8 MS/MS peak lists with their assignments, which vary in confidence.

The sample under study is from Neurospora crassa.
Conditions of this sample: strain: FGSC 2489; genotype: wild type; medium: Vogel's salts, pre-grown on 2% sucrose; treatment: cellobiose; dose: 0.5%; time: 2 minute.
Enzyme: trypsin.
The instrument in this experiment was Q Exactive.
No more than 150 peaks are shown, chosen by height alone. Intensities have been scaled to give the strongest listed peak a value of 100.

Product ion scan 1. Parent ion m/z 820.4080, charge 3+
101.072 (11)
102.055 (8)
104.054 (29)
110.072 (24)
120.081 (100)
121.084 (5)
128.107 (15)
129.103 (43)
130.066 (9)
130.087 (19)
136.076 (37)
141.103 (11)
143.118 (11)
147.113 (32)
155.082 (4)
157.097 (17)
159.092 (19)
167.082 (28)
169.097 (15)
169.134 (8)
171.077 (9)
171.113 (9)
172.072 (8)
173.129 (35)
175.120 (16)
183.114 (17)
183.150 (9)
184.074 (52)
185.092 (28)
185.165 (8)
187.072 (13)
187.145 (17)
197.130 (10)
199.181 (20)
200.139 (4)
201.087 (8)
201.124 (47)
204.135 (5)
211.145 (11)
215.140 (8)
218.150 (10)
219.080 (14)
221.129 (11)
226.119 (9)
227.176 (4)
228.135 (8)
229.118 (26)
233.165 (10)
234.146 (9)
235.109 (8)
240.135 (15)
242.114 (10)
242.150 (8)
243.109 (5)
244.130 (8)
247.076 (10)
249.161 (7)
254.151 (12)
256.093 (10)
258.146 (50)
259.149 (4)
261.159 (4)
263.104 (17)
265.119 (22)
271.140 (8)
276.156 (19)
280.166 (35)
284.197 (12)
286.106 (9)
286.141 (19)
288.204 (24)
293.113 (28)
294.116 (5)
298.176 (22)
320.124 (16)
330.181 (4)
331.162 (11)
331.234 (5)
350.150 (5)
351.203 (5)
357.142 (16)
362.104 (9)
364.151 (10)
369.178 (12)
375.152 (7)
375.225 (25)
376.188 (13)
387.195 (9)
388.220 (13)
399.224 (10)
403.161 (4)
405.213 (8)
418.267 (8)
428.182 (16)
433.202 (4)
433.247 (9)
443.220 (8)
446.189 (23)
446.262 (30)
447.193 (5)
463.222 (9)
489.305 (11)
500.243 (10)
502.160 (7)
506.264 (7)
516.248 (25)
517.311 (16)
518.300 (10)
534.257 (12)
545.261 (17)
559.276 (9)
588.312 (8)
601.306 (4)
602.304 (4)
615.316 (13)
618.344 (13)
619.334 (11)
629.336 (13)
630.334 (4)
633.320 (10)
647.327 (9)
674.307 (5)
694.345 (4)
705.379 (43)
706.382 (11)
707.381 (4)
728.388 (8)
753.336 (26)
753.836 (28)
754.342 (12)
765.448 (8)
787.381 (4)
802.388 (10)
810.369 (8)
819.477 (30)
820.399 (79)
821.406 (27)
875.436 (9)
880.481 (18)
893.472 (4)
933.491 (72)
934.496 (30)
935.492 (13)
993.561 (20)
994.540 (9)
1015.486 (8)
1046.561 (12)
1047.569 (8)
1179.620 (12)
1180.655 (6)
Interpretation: VTFDGLLFDMDGTIIDSTAAVEK selected as M+1
Probability correct: 99%
Modifications: none; Chemical formula: C109H172N24O38S; Order taken from the database: V1-T2, F3-D4, G5-L6, L7-F8, D9-I14, I15-D16, T18-A19
What each peak is: immonium E at 102.055; immonium M at 104.054; immonium F at 120.081; immonium F+i at 121.084; y1-H2O at 129.103; y2-NH3²⁺ at 130.066; y1-NH3 at 130.087; y1 at 147.113; a2 at 173.129; b2-H2O at 183.114; b2 at 201.124; TAA-H2O internal at 226.119; AAV internal at 242.150; TAA internal at 244.130; y2-H2O at 258.146; y2-H2O+i at 259.149; y2 at 276.156; GLL internal at 284.197; DGL internal at 286.141; FDG internal at 320.124; b3-H2O at 330.181; STAA internal at 331.162; DMD internal at 362.104; TFD internal at 364.151; DSTA internal at 375.152; y3 at 375.225; LFD internal at 376.188; DGLL internal at 399.224; y4 at 446.262; b4 at 463.222; b6-H2O at 615.316; y6 at 618.344; b6 at 633.320; y7 at 705.379; y7+i at 706.382; y7+2i at 707.381; y8-H2O at 802.388; b8 at 893.472; y9 at 933.491; y9+i at 934.496; y9+2i at 935.492

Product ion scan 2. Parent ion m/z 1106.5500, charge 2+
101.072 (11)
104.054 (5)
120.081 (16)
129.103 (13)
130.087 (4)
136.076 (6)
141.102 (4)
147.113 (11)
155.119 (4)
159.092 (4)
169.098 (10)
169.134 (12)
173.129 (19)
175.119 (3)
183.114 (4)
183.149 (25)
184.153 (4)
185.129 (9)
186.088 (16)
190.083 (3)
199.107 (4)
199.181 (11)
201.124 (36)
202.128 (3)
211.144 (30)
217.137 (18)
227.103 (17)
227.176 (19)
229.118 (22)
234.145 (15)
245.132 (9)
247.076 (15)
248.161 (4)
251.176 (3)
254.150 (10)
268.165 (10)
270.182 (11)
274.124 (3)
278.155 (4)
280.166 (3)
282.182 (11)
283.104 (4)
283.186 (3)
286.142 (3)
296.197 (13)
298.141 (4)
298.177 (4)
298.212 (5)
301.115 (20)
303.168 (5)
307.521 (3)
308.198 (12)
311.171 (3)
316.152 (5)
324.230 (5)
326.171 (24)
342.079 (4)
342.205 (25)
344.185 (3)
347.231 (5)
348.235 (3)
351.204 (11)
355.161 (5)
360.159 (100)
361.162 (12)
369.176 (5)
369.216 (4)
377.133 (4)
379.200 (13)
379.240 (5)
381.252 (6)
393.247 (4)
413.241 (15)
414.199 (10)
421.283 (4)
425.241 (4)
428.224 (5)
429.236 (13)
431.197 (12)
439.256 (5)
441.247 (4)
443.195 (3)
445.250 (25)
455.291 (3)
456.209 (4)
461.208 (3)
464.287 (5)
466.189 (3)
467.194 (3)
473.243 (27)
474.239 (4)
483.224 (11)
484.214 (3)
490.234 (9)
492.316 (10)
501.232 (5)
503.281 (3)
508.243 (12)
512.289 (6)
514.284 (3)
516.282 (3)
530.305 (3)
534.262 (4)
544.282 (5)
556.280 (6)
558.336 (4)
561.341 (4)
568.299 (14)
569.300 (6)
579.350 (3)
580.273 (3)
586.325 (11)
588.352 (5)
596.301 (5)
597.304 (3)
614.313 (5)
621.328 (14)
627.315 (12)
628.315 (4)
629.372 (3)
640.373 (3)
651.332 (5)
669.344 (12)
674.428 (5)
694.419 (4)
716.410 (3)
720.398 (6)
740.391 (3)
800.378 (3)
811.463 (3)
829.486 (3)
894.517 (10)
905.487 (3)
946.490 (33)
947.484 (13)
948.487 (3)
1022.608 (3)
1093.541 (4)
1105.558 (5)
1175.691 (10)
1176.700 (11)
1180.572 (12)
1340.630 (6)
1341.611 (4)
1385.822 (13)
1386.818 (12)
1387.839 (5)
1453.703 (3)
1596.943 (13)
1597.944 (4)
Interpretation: IMDLLATLC[Carbamidomethyl]SFPEVLETMK selected as M+1
Probability correct: 99%
Modifications: carbamidomethylation on C9; Chemical formula: C98H163N21O30S3; Order taken from the database: I1-M2, A6-T7, C9-F11, P12-E13
What each peak is: immonium M at 104.054; immonium F at 120.081; y1-H2O at 129.103; y1-NH3 at 130.087; y1 at 147.113; a2 at 217.137; b2 at 245.132; y2 at 278.155; LLA internal at 298.212; PEV internal at 326.171; DLL internal at 342.205; b3 at 360.159; b3+i at 361.162; y3 at 379.200; DLLA internal at 413.241; PEVL internal at 439.256; a4 at 445.250; b4 at 473.243; y4-H2O at 490.234; y4 at 508.243; a5 at 558.336; PEVLE internal at 568.299; PEVLE internal+i at 569.300; b5 at 586.325; y5 at 621.328; PEVLET internal at 669.344; y6 at 720.398; y8 at 946.490; y11 at 1340.630; y12 at 1453.703

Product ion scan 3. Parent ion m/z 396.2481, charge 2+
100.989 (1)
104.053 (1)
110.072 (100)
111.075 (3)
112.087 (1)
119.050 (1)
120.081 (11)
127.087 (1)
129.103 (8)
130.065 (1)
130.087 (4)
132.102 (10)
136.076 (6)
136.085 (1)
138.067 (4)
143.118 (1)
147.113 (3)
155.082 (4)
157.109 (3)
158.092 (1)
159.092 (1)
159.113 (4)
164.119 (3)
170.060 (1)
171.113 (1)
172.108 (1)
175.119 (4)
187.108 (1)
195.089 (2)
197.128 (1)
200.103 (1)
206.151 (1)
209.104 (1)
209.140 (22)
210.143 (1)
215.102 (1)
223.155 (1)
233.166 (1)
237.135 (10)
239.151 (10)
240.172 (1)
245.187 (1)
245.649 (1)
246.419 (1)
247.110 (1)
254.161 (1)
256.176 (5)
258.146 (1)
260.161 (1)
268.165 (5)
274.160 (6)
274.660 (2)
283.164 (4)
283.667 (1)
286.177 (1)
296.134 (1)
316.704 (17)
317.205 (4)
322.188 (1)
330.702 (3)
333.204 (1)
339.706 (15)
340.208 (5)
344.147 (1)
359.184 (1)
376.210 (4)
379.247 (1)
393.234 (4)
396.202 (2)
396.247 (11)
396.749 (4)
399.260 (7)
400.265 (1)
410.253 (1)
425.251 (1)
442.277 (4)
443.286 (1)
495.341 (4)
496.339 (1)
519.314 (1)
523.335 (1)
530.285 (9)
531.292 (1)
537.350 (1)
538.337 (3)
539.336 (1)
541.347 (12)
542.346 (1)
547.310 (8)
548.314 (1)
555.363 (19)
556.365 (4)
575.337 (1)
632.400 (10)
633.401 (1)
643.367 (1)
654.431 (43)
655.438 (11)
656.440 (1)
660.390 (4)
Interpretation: HVRPGLL
Probability correct: 90%
Modifications: none; Chemical formula: C36H62N12O8; Order taken from the database: none
What each peak is: immonium H at 110.072; immonium H+i at 111.075; immonium R-NH3 at 112.087; PG-CO internal at 127.087; y1 at 132.102; GL-CO internal at 143.118; PG internal at 155.082; GL internal at 171.113; a2 at 209.140; a2+i at 210.143; b2 at 237.135; y2 at 245.187; b4²⁺ at 245.649; RP internal at 254.161; VR internal at 256.176; PGL internal at 268.165; b5²⁺ at 274.160; b5²⁺+i at 274.660; b6-NH3²⁺ at 322.188; b6²⁺ at 330.702; b3-NH3 at 376.210; b3 at 393.234; prec²⁺ at 396.247; prec²⁺+i at 396.749; y4 at 399.260; y4+i at 400.265; VRPG internal at 410.253; a5 at 519.314; b5-NH3 at 530.285; b5-NH3+i at 531.292; y5-NH3 at 538.337; y5-NH3+i at 539.336; b5 at 547.310; b5+i at 548.314; y5 at 555.363; y5+i at 556.365; a6 at 632.400; a6+i at 633.401; b6-NH3 at 643.367; y6 at 654.431; y6+i at 655.438; y6+2i at 656.440; b6 at 660.390

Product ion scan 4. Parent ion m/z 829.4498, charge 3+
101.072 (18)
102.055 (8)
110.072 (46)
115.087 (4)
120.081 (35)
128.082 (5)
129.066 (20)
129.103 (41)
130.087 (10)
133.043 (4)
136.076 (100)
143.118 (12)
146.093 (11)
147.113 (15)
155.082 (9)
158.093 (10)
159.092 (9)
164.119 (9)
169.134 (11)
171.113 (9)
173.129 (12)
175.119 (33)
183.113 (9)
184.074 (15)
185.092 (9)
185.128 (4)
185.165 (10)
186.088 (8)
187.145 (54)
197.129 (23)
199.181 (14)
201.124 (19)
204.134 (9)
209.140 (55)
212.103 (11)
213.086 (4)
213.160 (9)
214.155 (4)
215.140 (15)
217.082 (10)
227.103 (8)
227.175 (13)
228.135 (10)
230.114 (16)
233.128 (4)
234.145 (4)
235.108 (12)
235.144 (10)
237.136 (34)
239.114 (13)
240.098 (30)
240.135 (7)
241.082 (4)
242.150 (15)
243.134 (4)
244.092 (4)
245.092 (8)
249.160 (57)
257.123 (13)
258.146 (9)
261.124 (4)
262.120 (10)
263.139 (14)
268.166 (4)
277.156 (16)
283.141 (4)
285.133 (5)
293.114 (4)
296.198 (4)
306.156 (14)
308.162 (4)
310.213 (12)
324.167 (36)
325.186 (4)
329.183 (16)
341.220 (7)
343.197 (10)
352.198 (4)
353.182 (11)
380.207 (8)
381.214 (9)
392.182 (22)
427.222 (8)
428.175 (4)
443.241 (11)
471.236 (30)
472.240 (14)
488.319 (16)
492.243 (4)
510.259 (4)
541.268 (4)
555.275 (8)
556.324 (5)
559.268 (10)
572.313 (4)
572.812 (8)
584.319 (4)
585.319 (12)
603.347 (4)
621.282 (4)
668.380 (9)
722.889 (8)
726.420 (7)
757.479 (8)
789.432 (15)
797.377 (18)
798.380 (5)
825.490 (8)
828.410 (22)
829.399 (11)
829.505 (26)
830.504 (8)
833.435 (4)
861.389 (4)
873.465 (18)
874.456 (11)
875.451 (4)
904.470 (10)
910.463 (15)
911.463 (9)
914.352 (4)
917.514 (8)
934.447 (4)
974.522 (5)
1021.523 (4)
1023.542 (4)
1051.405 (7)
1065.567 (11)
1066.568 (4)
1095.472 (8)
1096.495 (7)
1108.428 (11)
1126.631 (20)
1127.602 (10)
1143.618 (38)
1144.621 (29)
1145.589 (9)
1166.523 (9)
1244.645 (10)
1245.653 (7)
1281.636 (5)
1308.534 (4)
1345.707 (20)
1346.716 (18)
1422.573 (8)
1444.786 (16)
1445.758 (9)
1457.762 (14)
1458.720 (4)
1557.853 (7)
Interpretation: QQISETQIIVTTPEKWDVITR selected as M+1
Probability correct: 99%
Modifications: none; Chemical formula: C110H181N29O36; Order taken from the database: I3-I8, P13-E14, V18-T20
What each peak is: a1 at 101.072; immonium E at 102.055; y1-NH3 at 158.093; immonium W at 159.092; y1 at 175.119; b2-H2O at 239.114; b2-NH3 at 240.098; b2 at 257.123; b3-H2O at 352.198; b3-NH3 at 353.182; y4 at 488.319; y9²⁺ at 572.313; y9²⁺+i at 572.812; y5 at 603.347; y12²⁺ at 722.889; y6 at 789.432; b7-H2O at 797.377; b7-H2O+i at 798.380; b8-H2O at 910.463; b8-H2O+i at 911.463; y7 at 917.514; b9-H2O at 1023.542; y9 at 1143.618; y9+i at 1144.621; y10 at 1244.645; y10+i at 1245.653; y11 at 1345.707; y11+i at 1346.716; y12 at 1444.786; y13 at 1557.853

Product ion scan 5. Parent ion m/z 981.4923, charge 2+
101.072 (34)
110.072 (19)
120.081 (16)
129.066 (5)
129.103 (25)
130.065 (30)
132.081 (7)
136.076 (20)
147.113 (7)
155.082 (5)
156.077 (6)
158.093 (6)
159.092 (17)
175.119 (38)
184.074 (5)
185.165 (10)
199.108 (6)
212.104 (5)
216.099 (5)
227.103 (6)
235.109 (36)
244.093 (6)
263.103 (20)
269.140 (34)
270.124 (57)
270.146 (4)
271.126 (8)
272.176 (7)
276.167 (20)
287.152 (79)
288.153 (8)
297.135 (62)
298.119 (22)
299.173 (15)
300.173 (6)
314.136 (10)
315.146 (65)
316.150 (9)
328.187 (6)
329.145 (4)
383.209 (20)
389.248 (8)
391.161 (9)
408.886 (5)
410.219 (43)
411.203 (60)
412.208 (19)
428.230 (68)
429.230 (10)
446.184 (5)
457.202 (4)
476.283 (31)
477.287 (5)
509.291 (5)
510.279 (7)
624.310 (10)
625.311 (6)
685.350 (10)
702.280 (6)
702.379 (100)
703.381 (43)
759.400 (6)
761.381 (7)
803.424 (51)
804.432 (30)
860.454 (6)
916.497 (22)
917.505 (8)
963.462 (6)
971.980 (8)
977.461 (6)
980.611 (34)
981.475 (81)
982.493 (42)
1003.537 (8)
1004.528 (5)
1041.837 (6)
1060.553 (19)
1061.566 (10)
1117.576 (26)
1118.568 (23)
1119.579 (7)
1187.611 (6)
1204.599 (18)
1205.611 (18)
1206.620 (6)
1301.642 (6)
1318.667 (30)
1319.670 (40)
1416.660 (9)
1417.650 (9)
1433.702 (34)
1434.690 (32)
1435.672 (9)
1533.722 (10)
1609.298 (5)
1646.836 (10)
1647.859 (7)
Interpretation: QWLVDNSGGSITPESITR selected as M+2
Probability correct: 99%
Modifications: none; Chemical formula: C84H134N24O30; Order taken from the database: Q1-W2, P13-E14
What each peak is: a1 at 101.072; y1-NH3 at 158.093; immonium W at 159.092; y1 at 175.119; TP internal at 199.108; PE internal at 227.103; WL-CO internal at 272.176; y2 at 276.167; a2 at 287.152; a2+i at 288.153; b2-H2O at 297.135; b2-NH3 at 298.119; WL internal at 300.173; PES internal at 314.136; b2 at 315.146; b2+i at 316.150; LVD internal at 328.187; VDN internal at 329.145; y3 at 389.248; b3-H2O at 410.219; b3-NH3 at 411.203; b3-NH3+i at 412.208; b3 at 428.230; b3+i at 429.230; y4 at 476.283; y4+i at 477.287; b4-H2O at 509.291; b4-NH3 at 510.279; b5-H2O at 624.310; b5-H2O+i at 625.311; y6-NH3 at 685.350; y6 at 702.379; y6+i at 703.381; y7 at 803.424; y7+i at 804.432; y8 at 916.497; y8+i at 917.505; prec-NH3²⁺ at 971.980; y9 at 1003.537; y10 at 1060.553; y11 at 1117.576; y12-NH3 at 1187.611; y12 at 1204.599; y12+i at 1205.611; y12+2i at 1206.620; y13-NH3 at 1301.642; y13 at 1318.667; y13+i at 1319.670; y14-NH3 at 1416.660; y14 at 1433.702

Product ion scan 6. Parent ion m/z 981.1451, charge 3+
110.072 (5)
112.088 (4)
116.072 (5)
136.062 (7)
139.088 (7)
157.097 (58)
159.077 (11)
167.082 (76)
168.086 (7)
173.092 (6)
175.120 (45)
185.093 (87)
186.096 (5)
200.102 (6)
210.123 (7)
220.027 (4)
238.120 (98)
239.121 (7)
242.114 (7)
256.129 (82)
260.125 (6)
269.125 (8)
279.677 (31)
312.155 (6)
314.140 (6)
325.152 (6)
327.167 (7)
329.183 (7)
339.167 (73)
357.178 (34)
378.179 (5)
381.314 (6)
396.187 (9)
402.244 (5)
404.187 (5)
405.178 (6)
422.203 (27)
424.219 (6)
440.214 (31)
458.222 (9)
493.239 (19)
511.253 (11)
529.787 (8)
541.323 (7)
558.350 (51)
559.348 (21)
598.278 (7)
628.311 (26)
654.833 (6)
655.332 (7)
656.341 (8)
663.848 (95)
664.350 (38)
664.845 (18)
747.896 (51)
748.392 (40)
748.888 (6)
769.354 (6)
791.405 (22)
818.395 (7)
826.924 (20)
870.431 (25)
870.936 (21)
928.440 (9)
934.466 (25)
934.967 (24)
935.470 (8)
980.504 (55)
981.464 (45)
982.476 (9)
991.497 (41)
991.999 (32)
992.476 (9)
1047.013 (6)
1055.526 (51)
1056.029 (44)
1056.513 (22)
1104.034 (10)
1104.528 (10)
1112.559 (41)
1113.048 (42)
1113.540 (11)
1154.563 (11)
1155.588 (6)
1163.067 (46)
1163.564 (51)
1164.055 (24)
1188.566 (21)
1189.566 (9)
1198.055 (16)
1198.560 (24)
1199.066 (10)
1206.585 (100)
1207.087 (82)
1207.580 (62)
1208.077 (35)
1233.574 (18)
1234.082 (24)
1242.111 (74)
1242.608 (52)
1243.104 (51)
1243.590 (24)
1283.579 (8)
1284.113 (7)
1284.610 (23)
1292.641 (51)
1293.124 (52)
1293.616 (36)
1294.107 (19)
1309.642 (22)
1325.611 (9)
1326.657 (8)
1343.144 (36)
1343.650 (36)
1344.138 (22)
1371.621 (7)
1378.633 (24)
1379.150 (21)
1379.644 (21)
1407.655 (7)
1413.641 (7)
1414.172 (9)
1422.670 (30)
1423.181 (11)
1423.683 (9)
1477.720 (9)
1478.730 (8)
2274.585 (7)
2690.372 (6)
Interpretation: PSATTASTNGANGASASPAPGNLSANDNIRR selected as M+1
Probability correct: 99%
Modifications: none; Chemical formula: C117H194N42O47; Order taken from the database: P1-S2, G10-A11, G13-A14, P18-A19, P20-N22, L23-D27, N28-R30
What each peak is: immonium R-NH3 at 112.088; a2 at 157.097; SA internal at 159.077; b2-H2O at 167.082; b2-H2O+i at 168.086; AT internal at 173.092; y1 at 175.120; b2 at 185.093; b2+i at 186.096; b3-H2O at 238.120; b3-H2O+i at 239.121; SAT-H2O internal at 242.114; b3 at 256.129; SAT internal at 260.125; PGN internal at 269.125; y4²⁺ at 279.677; ASPA internal at 327.167; a4 at 329.183; b4-H2O at 339.167; b4 at 357.178; b5-H2O at 440.214; b5 at 458.222; b6-H2O at 511.253; y9²⁺ at 529.787; y4-NH3 at 541.323; y4 at 558.350; y4+i at 559.348; b7-H2O at 598.278; y12-H2O²⁺ at 654.833; y12-NH3²⁺ at 655.332; y5-NH3 at 656.341; y12²⁺ at 663.848; y12²⁺+i at 664.350; y14²⁺ at 747.896; y14²⁺+i at 748.392; y14²⁺+2i at 748.888; y15²⁺ at 791.405; y16²⁺ at 826.924; y17²⁺ at 870.431; y17²⁺+i at 870.936; y19²⁺ at 934.466; y19²⁺+i at 934.967; y19²⁺+2i at 935.470; y20²⁺ at 991.497; y20²⁺+i at 991.999; y22-NH3²⁺ at 1047.013; y22²⁺ at 1055.526; y22²⁺+i at 1056.029; y23-NH3²⁺ at 1104.034; y23-NH3²⁺+i at 1104.528; y23²⁺ at 1112.559; y24-NH3²⁺ at 1154.563; y10-NH3 at 1155.588; y24²⁺ at 1163.067; y24²⁺+i at 1163.564; y25-NH3²⁺ at 1198.055; y25-NH3²⁺+i at 1198.560; y25-NH3²⁺+2i at 1199.066; y25²⁺ at 1206.585; y25²⁺+i at 1207.087; y25²⁺+2i at 1207.580; y25²⁺+3i at 1208.077; y26-NH3²⁺ at 1233.574; y26-NH3²⁺+i at 1234.082; y26²⁺ at 1242.111; y26²⁺+i at 1242.608; y26²⁺+2i at 1243.104; y27-NH3²⁺ at 1284.113; y27-NH3²⁺+i at 1284.610; y27²⁺ at 1292.641; y12-NH3 at 1309.642; y28²⁺ at 1343.144; y28²⁺+i at 1343.650

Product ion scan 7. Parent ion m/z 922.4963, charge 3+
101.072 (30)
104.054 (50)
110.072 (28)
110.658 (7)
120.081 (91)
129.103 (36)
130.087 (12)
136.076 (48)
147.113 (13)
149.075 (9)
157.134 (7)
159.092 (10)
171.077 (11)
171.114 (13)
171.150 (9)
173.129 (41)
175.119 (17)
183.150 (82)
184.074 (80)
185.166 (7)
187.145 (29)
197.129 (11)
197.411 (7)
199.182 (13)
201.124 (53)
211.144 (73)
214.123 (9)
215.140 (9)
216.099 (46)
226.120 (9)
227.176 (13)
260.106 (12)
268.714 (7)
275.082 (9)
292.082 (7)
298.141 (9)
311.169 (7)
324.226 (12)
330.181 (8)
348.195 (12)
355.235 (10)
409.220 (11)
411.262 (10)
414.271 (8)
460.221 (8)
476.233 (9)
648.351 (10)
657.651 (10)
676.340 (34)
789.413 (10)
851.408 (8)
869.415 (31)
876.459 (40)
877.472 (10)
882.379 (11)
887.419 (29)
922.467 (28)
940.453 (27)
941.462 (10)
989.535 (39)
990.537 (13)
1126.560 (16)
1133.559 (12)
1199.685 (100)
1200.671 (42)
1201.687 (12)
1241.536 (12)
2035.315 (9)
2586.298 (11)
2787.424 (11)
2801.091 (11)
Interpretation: SLFSSSASDVMQILVPILSIC[Carbamidomethyl]NLAAK selected as M+1
Probability correct: 55%
Also possible: SLFSSSASDVMQ[Deamidated]ILVPILSIC[Carbamidomethyl]NLAAK (30%)
A deamidated peptide is hard to tell from a heavier isotope of the unmodified one.
What each peak is for the leading candidate: immonium Q at 101.072; immonium M at 104.054; immonium F at 120.081; y1-H2O at 129.103; y1-NH3 at 130.087; y1 at 147.113; a2 at 173.129; b2 at 201.124; PIL internal at 324.226; b3-H2O at 330.181; b3 at 348.195; QIL internal at 355.235; PILS internal at 411.262; y6 at 676.340; y7 at 789.413; y8 at 876.459; b9 at 882.379; y9 at 989.535; y9+i at 990.537; y11 at 1199.685

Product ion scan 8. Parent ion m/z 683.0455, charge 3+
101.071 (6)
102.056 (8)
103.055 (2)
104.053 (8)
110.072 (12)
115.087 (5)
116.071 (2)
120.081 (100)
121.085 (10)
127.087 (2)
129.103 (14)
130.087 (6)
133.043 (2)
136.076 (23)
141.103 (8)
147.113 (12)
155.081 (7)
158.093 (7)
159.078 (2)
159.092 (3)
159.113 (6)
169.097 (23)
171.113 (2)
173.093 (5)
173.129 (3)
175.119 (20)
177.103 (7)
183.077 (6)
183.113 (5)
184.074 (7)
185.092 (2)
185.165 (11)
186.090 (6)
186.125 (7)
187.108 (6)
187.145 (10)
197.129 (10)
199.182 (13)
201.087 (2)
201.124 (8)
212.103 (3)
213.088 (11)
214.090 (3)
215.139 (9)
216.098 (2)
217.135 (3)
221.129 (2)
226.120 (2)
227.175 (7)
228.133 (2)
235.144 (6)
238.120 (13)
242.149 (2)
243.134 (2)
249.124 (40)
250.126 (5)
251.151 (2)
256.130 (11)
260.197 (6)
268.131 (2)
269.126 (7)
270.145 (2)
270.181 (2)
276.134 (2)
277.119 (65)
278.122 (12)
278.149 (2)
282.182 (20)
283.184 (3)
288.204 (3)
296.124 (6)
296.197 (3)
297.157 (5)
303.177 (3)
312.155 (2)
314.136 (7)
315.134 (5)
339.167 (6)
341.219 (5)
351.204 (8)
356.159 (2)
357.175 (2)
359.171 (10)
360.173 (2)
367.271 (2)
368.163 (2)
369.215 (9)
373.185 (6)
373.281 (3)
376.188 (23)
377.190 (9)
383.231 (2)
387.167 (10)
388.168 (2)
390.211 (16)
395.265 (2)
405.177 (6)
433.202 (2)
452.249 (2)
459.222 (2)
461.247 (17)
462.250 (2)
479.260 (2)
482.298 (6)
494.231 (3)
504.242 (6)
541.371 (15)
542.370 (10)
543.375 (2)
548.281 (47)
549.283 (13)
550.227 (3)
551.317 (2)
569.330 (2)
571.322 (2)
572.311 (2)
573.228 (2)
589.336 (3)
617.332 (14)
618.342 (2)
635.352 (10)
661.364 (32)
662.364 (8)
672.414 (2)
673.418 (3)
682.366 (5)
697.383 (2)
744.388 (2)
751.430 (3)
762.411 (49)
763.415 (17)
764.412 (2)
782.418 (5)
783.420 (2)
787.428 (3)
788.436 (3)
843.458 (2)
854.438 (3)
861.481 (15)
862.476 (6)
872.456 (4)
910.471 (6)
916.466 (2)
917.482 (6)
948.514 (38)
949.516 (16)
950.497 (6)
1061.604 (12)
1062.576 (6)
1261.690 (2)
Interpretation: FEVIGAPASLLSVTLSASQR selected as M+1
Probability correct: 99%
Modifications: none; Chemical formula: C91H152N24O29; Order taken from the database: F1-E2, I4-A6, P7-S9
What each peak is: immonium Q at 101.071; immonium E at 102.056; immonium F at 120.081; immonium F+i at 121.085; AP-CO internal at 141.103; y1-NH3 at 158.093; AS internal at 159.078; SV-CO internal at 159.113; AP internal at 169.097; IG internal at 171.113; SL-CO internal at 173.129; y1 at 175.119; SL-H2O internal at 183.113; SV internal at 187.108; TL-CO internal at 187.145; TL-H2O internal at 197.129; LL-CO internal at 199.182; SL internal at 201.124; TL internal at 215.139; SQ internal at 216.098; GAP internal at 226.120; LL internal at 227.175; PAS-H2O internal at 238.120; IGA internal at 242.149; a2 at 249.124; a2+i at 250.126; PAS internal at 256.130; VIG internal at 270.181; b2 at 277.119; b2+i at 278.122; GAPA internal at 297.157; y2 at 303.177; VIGA internal at 341.219; PASL internal at 369.215; y3-NH3 at 373.185; b3 at 376.188; b3+i at 377.190; y3 at 390.211; y4 at 461.247; y4+i at 462.250; PASLL internal at 482.298; y5 at 548.281; y5+i at 549.283; PASLLS internal at 569.330; a6 at 589.336; b6 at 617.332; y6 at 661.364; y6+i at 662.364; y7 at 762.411; y7+i at 763.415; y7+2i at 764.412; b9-H2O at 854.438; y8 at 861.481; b9 at 872.456; y9 at 948.514; y9+i at 949.516; y10 at 1061.604